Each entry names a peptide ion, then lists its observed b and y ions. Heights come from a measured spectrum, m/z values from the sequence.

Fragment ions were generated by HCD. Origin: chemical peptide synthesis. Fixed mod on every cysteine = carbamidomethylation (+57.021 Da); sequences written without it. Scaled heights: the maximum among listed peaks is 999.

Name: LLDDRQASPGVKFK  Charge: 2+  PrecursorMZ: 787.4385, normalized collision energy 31
mz:147.113 ab:170 (y1)
mz:227.175 ab:90 (b2)
mz:294.181 ab:659 (y2)
mz:422.276 ab:450 (y3)
mz:521.345 ab:40 (y4)
mz:527.270 ab:160 (b10++)
mz:559.327 ab:280 (y10++)
mz:576.804 ab:90 (b11++)
mz:578.366 ab:50 (y5)
mz:613.330 ab:100 (b5)
mz:616.841 ab:779 (y11++)
mz:640.852 ab:50 (b12++)
mz:674.354 ab:160 (y12++)
mz:675.419 ab:310 (y6)
mz:714.386 ab:849 (b13++)
mz:730.896 ab:60 (y13++)
mz:762.451 ab:100 (y7)
mz:812.426 ab:180 (b7)
mz:899.458 ab:569 (b8)
mz:961.547 ab:50 (y9)
mz:1053.532 ab:300 (b10)
mz:1152.601 ab:999 (b11)
mz:1280.696 ab:470 (b12)
mz:1347.702 ab:40 (y12)

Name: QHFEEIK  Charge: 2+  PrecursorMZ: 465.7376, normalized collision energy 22
mz:147.113 ab:599 (y1)
mz:260.197 ab:599 (y2)
mz:266.125 ab:200 (b2)
mz:389.239 ab:200 (y3)
mz:401.708 ab:400 (y6++)
mz:518.282 ab:200 (y4)
mz:665.350 ab:999 (y5)
mz:784.362 ab:200 (b6)

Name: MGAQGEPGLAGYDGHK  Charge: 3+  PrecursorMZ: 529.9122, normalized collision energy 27
mz:147.113 ab:30 (y1)
mz:189.069 ab:230 (b2)
mz:260.106 ab:120 (b3)
mz:284.172 ab:20 (y2)
mz:310.145 ab:50 (y5++)
mz:338.656 ab:130 (y6++)
mz:341.193 ab:140 (y3)
mz:374.175 ab:340 (y7++)
mz:388.165 ab:130 (b4)
mz:430.717 ab:60 (y8++)
mz:445.186 ab:30 (b5)
mz:456.220 ab:130 (y4)
mz:507.754 ab:999 (y10++)
mz:572.275 ab:20 (y11++)
mz:574.229 ab:190 (b6)
mz:600.786 ab:310 (y12++)
mz:619.283 ab:150 (y5)
mz:664.815 ab:110 (y13++)
mz:676.305 ab:919 (y6)
mz:700.334 ab:150 (y14++)
mz:728.303 ab:819 (b8)
mz:728.844 ab:450 (y15++)
mz:747.342 ab:949 (y7)
mz:841.387 ab:280 (b9)
mz:860.426 ab:80 (y8)
mz:917.448 ab:130 (y9)
mz:969.446 ab:20 (b11)
mz:1014.500 ab:519 (y10)
mz:1200.564 ab:60 (y12)

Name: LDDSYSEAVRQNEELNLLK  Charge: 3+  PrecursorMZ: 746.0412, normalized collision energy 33
mz:147.113 ab:490 (y1)
mz:229.118 ab:739 (b2)
mz:260.197 ab:549 (y2)
mz:344.145 ab:350 (b3)
mz:373.281 ab:210 (y3)
mz:431.177 ab:160 (b4)
mz:487.324 ab:150 (y4)
mz:600.408 ab:140 (y5)
mz:628.852 ab:120 (y10++)
mz:678.386 ab:120 (y11++)
mz:713.904 ab:290 (y12++)
mz:729.451 ab:90 (y6)
mz:778.426 ab:270 (y13++)
mz:818.858 ab:60 (b14++)
mz:821.942 ab:999 (y14++)
mz:858.493 ab:30 (y7)
mz:875.400 ab:80 (b15++)
mz:903.473 ab:509 (y15++)
mz:932.421 ab:60 (b16++)
mz:946.989 ab:480 (y16++)
mz:1004.503 ab:739 (y17++)
mz:1045.505 ab:20 (b18++)
mz:1062.016 ab:649 (y18++)
mz:1100.595 ab:30 (y9)
mz:1256.696 ab:30 (y10)
mz:1636.708 ab:30 (b14)

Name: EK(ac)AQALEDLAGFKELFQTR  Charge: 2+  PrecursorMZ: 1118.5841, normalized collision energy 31
mz:175.119 ab:160 (y1)
mz:276.167 ab:150 (y2)
mz:300.155 ab:559 (b2)
mz:371.193 ab:440 (b3)
mz:404.225 ab:220 (y3)
mz:499.251 ab:200 (b4)
mz:551.294 ab:320 (y4)
mz:570.288 ab:330 (b5)
mz:598.825 ab:20 (y10++)
mz:655.367 ab:80 (y11++)
mz:664.378 ab:390 (y5)
mz:683.372 ab:120 (b6)
mz:712.880 ab:50 (y12++)
mz:722.378 ab:20 (b13++)
mz:777.402 ab:90 (y13++)
mz:793.420 ab:410 (y6)
mz:812.415 ab:70 (b7)
mz:833.944 ab:80 (y14++)
mz:869.462 ab:130 (y15++)
mz:921.515 ab:390 (y7)
mz:927.442 ab:120 (b8)
mz:933.491 ab:140 (y16++)
mz:969.010 ab:220 (y17++)
mz:1040.526 ab:50 (b9)
mz:1054.063 ab:50 (y18++)
mz:1068.584 ab:210 (y8)
mz:1111.563 ab:20 (b10)
mz:1125.605 ab:999 (y9)
mz:1196.642 ab:849 (y10)
mz:1309.726 ab:579 (y11)
mz:1424.753 ab:470 (y12)
mz:1553.796 ab:589 (y13)
mz:1666.880 ab:340 (y14)
mz:1737.917 ab:260 (y15)
mz:1865.976 ab:50 (y16)
mz:1937.013 ab:50 (y17)